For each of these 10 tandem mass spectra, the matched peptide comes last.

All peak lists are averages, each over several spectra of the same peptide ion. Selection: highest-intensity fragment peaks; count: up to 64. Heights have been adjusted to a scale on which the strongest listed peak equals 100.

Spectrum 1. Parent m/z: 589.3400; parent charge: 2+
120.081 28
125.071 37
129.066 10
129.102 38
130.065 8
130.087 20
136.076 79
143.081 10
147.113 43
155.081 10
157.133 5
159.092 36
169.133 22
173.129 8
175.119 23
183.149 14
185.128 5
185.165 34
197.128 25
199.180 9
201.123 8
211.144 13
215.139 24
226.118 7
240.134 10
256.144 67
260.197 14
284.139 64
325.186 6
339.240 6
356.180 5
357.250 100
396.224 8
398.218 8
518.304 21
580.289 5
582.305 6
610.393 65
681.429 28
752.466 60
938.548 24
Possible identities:
  AAPWAAPGVPLK - firm, 99%
Matched intensity: 74% | Stretches of unproven order: P7-V9
Annotation: y1 147.113, y2 260.197, y3 357.250, y6 610.393, y7 681.429, y8 752.466, y9 938.548, y10^2+ 518.304, b2 143.081, b3 240.134, y1-H2O 129.102, y1-NH3 130.087, y3-H2O 339.240, b2-H2O 125.071, int. PG 155.081, int. VP-CO 169.133, int. PL-CO 183.149, int. VP 197.128, int. PL 211.144, int. APG 226.118, int. PW-CO 256.144, int. PW 284.139, int. APGV 325.186, int. PWAAPG 580.289, immonium W 159.092

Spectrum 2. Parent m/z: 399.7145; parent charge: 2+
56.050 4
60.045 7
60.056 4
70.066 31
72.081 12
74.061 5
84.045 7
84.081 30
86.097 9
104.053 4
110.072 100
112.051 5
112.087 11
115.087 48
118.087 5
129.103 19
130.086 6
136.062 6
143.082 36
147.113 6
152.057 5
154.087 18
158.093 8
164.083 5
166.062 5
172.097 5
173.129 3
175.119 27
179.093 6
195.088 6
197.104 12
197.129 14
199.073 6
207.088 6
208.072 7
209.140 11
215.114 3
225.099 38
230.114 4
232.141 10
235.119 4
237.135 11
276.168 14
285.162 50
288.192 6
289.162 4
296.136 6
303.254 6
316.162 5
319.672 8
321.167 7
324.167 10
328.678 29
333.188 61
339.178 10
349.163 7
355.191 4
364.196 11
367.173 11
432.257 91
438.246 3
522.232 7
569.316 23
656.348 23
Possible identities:
  AASHVTGR - firm, 99%
Matched intensity: 72% | Stretches of unproven order: none
Annotation: y1 175.119, y2 232.141, y3 333.188, y4 432.257, y5 569.316, y5^2+ 285.162, y6 656.348, y6^2+ 328.678, y7^2+ 364.196, b2 143.082, b3 230.114, b4 367.173, y1-NH3 158.093, y2-NH3 215.114, y3-NH3 316.162, y6-H2O^2+ 319.672, y7-H2O^2+ 355.191, b4-H2O 349.163, a2 115.087, a4 339.178, int. SH-CO 197.104, int. SH-H2O 207.088, int. HV-CO 209.140, int. SH 225.099, int. HV 237.135, int. ASH 296.136, int. SHV 324.167, immonium S 60.045, immonium V 72.081, immonium T 74.061, immonium H 110.072, immonium R-NH3 112.087

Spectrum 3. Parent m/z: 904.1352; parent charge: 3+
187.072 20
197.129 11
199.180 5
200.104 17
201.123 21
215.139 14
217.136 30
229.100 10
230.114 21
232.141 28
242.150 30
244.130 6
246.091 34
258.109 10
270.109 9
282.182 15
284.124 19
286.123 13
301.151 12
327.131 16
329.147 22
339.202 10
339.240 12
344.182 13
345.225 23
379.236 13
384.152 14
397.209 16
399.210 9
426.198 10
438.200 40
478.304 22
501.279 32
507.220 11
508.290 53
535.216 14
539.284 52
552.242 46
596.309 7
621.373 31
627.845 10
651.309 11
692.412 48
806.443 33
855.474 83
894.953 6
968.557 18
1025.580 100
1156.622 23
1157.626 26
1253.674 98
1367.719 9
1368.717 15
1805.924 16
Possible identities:
  AAGEPLPAVVPAGPDN[Deamidated]PMGLYALYIGR - firm, 99%
Matched intensity: 69% | Stretches of unproven order: A1-G3, P7-V9, V10-N16, G26-R27
Annotation: y2 232.141, y3 345.225, y4 508.290, y5 621.373, y6 692.412, y7 855.474, y8 968.557, y9 1025.580, y10 1156.622, y11 1253.674, b3 200.104, b4 329.147, b5 426.198, b6 539.284, b9 806.443, a4 301.151, int. GE 187.072, int. VP 197.129, int. PM 229.100, int. AGE 258.109, int. GPD 270.109, int. LPA 282.182, int. GEP 284.124, int. PMG 286.123, int. PLPA 379.236, int. GEPL 397.209, int. PMGL 399.210, int. PAGPD 438.200, int. PLPAV 478.304, y10 13C 1157.626

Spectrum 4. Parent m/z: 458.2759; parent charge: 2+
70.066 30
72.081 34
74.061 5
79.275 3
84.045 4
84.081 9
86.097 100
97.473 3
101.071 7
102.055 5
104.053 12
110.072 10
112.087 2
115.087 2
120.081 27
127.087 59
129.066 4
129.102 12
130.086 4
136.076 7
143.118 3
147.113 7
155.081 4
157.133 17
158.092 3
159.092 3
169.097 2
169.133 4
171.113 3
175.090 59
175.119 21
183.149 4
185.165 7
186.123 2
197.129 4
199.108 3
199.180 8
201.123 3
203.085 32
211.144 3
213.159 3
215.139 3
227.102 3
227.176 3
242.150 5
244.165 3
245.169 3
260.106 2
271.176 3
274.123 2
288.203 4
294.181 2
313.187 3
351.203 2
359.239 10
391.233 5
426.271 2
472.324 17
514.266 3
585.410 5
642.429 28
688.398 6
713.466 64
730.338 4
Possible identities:
  AMAGLLALR - firm, 99%
Matched intensity: 56% | Stretches of unproven order: A1-M2
Annotation: y1 175.119, y2 288.203, y3 359.239, y4 472.324, y5 585.410, y6 642.429, y7 713.466, b2 203.085, b3 274.123, y1-NH3 158.092, y2-NH3 271.176, a2 175.090, int. AG-CO 101.071, int. AG 129.066, int. GL-CO 143.118, int. GL 171.113, int. LL-CO 199.180, int. LL 227.176, int. AGL 242.150, int. MAG 260.106, immonium L/I 86.097, immonium M 104.053, immonium R-NH3 112.087

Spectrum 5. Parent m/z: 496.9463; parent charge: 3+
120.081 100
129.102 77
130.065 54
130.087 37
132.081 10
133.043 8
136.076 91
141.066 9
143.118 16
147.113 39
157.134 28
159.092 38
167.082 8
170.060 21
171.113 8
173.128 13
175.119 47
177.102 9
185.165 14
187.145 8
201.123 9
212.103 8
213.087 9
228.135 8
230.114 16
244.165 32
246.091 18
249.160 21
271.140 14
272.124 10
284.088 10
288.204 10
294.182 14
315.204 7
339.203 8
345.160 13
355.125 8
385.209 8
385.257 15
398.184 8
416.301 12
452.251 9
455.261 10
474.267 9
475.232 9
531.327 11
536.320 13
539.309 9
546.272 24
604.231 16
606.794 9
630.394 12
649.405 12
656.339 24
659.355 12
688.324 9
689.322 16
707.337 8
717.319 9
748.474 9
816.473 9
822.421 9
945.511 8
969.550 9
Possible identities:
  AIAQAIVYLAC[Carbamidomethyl]APK - firm, 99%
Matched intensity: 36% | Stretches of unproven order: A1-A5, I6-V7
Annotation: y1 147.113, y2 244.165, y3 315.204, y4 475.232, y5 546.272, y6 659.355, y7 822.421, b5 455.261, y1-H2O 129.102, y1-NH3 130.087, b7-H2O 649.405, a2 157.134, int. AQA 271.140, int. LAC[Carbamidomethyl] 345.160, immonium C(cam) 133.043, immonium Y 136.076

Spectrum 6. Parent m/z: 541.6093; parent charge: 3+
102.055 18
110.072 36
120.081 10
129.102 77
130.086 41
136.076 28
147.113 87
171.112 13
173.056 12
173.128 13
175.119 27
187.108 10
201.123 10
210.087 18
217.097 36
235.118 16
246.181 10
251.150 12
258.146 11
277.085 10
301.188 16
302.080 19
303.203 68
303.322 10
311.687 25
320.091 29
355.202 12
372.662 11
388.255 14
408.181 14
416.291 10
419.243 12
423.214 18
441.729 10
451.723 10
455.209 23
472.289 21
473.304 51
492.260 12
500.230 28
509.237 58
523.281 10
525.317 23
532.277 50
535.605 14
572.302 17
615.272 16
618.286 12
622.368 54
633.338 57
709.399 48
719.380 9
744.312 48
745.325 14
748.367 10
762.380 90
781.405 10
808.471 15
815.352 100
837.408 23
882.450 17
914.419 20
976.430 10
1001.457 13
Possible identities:
  AEREEEAVSPHLQK - firm, 99%
Matched intensity: 44% | Stretches of unproven order: A1-E5, L12-Q13
Annotation: y1 147.113, y3 388.255, y4 525.317, y5 622.368, y5^2+ 311.687, y6 709.399, y6^2+ 355.202, y7 808.471, b5 615.272, b6 744.312, b6^2+ 372.662, b7 815.352, b7^2+ 408.181, b8 914.419, b9 1001.457, b11^2+ 618.286, y1-H2O 129.102, y1-NH3 130.086, y2-NH3 258.146, precursor-H2O^3+ 535.605, immonium E 102.055, immonium H 110.072, b6 13C 745.325

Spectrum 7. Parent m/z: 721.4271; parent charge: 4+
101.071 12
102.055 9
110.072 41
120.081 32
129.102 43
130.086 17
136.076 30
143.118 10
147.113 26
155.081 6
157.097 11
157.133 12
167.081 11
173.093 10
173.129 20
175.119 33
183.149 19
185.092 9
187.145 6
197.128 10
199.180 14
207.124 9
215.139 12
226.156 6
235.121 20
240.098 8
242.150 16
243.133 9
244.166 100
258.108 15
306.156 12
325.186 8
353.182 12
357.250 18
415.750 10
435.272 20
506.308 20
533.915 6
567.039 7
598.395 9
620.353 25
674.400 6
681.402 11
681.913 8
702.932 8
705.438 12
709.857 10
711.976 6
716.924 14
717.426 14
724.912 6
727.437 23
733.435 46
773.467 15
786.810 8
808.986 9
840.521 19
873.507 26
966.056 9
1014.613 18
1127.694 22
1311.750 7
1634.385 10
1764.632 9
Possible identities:
  AIIHAGGLPIALPHALAEPSLLEQLLPK - firm, 99%
Matched intensity: 72% | Stretches of unproven order: A1-H4, I10-A11, P13-H14, P19-L21, Q24-L25
Annotation: y1 147.113, y2 244.166, y3 357.250, y5 598.395, y6 727.437, y7 840.521, y20^3+ 717.426, b4 435.272, b5 506.308, b7 620.353, b8 733.435, b9^2+ 415.750, b11 1014.613, b12 1127.694, b14^2+ 681.402, b15^2+ 716.924, b16^2+ 773.467, b17^2+ 808.986, b18^2+ 873.507, y1-H2O 129.102, y1-NH3 130.086, y2-H2O 226.156, b26-NH3^2+ 1311.750, a2 157.133, a8 705.438, int. PS-CO 157.097, int. PS-H2O 167.081, int. PS 185.092, int. PH-CO 207.124, int. LE-CO 215.139, int. PH 235.121, int. EQ-H2O 240.098, int. QL 242.150, int. LE 243.133, int. EQ 258.108, int. PHA 306.156, int. GGLP 325.186, immonium Q 101.071, immonium E 102.055, immonium H 110.072, b14^2+ 13C 681.913

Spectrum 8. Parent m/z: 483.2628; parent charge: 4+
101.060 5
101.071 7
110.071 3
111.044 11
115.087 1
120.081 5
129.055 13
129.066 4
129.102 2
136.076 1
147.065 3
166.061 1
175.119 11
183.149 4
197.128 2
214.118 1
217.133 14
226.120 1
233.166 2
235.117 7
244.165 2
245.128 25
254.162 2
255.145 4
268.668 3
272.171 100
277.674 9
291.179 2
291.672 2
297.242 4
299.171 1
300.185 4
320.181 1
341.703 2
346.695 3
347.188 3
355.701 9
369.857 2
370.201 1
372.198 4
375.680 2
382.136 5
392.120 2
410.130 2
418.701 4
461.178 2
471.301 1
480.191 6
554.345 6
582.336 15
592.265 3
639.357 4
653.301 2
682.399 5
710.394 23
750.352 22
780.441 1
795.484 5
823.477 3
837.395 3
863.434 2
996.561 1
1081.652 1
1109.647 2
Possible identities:
  AGSRPIQLPFIPHEDPR - firm, 99%
Matched intensity: 73% | Stretches of unproven order: A1-G2, S3-R4, P5-I6, P9-F10, H13-D15
Annotation: y1 175.119, y2 272.171, y5 653.301, y6 750.352, y6^2+ 375.680, y7 863.434, y9^3+ 369.857, b2 129.066, b4 372.198, b6 582.336, b6^2+ 291.672, b7 710.394, b7^2+ 355.701, b8 823.477, y2-H2O 254.162, y2-NH3 255.145, b7-H2O^2+ 346.695, b7-NH3^2+ 347.188, a2 101.071, a6 554.345, a7 682.399, a8 795.484, int. PF-CO 217.133, int. PH 235.117, int. PF 245.128, int. HED 382.136, int. LPFI 471.301, immonium H 110.071, immonium F 120.081

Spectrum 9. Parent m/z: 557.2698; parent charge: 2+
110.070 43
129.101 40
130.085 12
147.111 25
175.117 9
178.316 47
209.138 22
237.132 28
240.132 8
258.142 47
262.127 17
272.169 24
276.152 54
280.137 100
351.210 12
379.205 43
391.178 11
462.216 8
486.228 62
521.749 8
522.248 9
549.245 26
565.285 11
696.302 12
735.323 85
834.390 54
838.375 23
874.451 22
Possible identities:
  AAHVWSADEK - firm, 99%
Matched intensity: 86% | Stretches of unproven order: none
Annotation: y1 147.111, y2 276.152, y3 391.178, y4 462.216, y5 549.245, y6 735.323, y7 834.390, y8^2+ 486.228, y9^2+ 521.749, b3 280.137, b4 379.205, b5 565.285, b8 838.375, y1-H2O 129.101, y1-NH3 130.085, y2-H2O 258.142, b3-H2O 262.127, a4 351.210, int. HV-CO 209.138, int. HV 237.132, immonium H 110.070, y9^2+ 13C 522.248

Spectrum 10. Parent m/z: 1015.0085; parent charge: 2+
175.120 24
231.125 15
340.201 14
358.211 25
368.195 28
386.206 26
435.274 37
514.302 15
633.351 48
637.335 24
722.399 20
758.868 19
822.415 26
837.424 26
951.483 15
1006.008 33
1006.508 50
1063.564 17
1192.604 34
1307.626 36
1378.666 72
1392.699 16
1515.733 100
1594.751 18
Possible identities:
  AGGSLKHADEQQAVSDFIR - firm, 99%
Matched intensity: 91% | Stretches of unproven order: A1-L5, Q11-V14, S15-D16, F17-I18
Annotation: y1 175.120, y3 435.274, y5 637.335, y9 1063.564, y10 1192.604, y11 1307.626, y12 1378.666, y13 1515.733, y14^2+ 822.415, b5 386.206, b6 514.302, b8 722.399, b9 837.424, b14 1392.699, b16 1594.751, b5-H2O 368.195, b7-H2O 633.351, a5 358.211, precursor-H2O^2+ 1006.008, precursor-NH3^2+ 1006.508

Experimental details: The material is from Escherichia coli. Fragmentation was done with HCD.